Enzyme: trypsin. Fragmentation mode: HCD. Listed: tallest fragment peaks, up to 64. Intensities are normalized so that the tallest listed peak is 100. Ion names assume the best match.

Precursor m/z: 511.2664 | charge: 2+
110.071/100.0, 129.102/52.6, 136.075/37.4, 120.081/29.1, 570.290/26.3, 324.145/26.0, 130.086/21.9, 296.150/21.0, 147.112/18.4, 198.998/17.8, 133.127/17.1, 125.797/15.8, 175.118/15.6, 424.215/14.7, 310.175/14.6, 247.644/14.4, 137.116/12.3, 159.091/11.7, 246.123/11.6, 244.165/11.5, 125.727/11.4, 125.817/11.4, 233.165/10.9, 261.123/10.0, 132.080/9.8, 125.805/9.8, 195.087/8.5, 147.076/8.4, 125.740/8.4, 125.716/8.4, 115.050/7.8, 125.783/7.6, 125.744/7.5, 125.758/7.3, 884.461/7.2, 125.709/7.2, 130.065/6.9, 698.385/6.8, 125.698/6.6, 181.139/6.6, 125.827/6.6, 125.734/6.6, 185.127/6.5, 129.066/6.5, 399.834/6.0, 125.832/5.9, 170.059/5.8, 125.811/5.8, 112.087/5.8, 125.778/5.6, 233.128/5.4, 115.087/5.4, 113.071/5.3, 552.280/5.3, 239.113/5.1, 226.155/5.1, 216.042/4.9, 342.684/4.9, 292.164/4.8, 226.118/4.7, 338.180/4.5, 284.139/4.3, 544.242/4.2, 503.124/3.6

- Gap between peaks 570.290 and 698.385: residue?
  The match is lysine (K): gap 128.095, residue mass 128.095.

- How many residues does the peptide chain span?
  The peptide is 7 residues long.

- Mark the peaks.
  110.071 -> Imm-H | 129.102 -> y1-H2O | 136.075 -> Imm-Y | 570.290 -> y4 | 324.145 -> b2 | 130.086 -> y1-NH3 | 296.150 -> a2 | 147.112 -> y1 | 310.175 -> y2 | 159.091 -> Imm-W | 884.461 -> y6 | 698.385 -> y5 | 552.280 -> y4-H2O | 292.164 -> y2-H2O

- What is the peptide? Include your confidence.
  1. HWKPYYK: 98%